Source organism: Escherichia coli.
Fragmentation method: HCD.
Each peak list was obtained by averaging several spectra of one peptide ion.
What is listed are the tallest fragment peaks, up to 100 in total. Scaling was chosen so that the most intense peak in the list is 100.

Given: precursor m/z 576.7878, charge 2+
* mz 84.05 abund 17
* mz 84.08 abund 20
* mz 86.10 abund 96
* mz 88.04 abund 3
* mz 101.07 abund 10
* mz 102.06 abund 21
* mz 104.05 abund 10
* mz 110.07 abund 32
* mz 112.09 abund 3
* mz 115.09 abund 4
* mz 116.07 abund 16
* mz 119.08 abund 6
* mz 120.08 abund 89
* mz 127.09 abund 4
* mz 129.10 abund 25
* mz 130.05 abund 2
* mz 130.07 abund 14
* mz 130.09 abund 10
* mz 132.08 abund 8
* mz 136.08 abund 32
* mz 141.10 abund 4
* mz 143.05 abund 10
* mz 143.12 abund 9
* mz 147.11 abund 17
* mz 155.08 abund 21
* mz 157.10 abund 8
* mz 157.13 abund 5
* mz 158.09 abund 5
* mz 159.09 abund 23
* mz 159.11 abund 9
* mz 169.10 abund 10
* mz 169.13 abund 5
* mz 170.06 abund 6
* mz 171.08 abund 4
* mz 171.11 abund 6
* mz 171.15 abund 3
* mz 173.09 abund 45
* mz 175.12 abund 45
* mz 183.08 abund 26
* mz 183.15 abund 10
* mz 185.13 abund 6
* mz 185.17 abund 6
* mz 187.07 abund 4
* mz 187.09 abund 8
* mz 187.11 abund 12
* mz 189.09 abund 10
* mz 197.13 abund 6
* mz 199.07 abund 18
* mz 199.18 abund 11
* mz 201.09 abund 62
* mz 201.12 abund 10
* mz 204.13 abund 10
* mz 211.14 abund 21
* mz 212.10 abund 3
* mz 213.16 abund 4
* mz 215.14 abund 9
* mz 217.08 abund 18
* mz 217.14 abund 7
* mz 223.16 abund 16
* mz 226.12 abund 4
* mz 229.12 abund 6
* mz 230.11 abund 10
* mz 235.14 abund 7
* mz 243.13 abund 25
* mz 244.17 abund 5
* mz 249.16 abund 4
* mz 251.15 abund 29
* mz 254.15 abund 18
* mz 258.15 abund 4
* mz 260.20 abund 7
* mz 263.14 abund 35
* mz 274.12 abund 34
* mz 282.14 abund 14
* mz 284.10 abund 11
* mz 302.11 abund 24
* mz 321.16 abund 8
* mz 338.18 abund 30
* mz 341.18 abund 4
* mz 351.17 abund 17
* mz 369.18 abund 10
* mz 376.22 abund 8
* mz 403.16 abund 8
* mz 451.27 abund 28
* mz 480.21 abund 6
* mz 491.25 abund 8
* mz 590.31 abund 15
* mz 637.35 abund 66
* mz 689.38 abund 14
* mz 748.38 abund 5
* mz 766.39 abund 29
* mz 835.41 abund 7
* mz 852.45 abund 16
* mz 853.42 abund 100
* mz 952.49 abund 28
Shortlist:
- EAVSEWLYR	99%
PTMs: none
Calculated monoisotopic mass: 1151.5611 Da
Cleavages seen: 7 of 8
Source protein: Uncharacterized chaperone protein YegD (yegD, P36928)
Species: Escherichia coli
Residues the ladder does not order: E1-A2
Peak assignments: 853.42 -> y(6), 86.10 -> L/I immonium, 637.35 -> y(4), 201.09 -> b(2), 175.12 -> y(1), 173.09 -> a(2), 136.08 -> Y immonium, 338.18 -> y(2), 766.39 -> y(5), 451.27 -> y(3), 952.49 -> y(7), 183.08 -> b(2)-H2O, 159.09 -> W immonium, 102.06 -> a(1), 199.07 -> int. SE-H2O, 217.08 -> int. SE, 84.05 -> E-H2O immonium, 282.14 -> b(3)-H2O, 187.11 -> int. VS, 369.18 -> b(4)-H2O, 169.10 -> int. VS-H2O, 189.09 -> int. SE-CO, 143.12 -> int. AV-CO, 159.11 -> int. VS-CO, 321.16 -> y(2)-NH3, 403.16 -> int. SEW, 835.41 -> y(6)-H2O, 171.11 -> int. AV, 158.09 -> y(1)-NH3, 748.38 -> y(5)-H2O, 258.15 -> int. AVS, 112.09 -> R-NH3 immonium